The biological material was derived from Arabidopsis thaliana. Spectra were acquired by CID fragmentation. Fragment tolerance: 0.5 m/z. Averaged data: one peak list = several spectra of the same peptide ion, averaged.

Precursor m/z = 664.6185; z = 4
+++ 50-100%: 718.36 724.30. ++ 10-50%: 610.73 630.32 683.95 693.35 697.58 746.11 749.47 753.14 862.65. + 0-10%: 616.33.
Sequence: [iTRAQ8plex]-MLAEIGTAENIPDFIEGVK[iTRAQ8plex] 60%
Peak assignments: y10++ at 718.36, b4 at 749.47, b5 at 862.65, b9++ at 610.73, b11++ at 724.30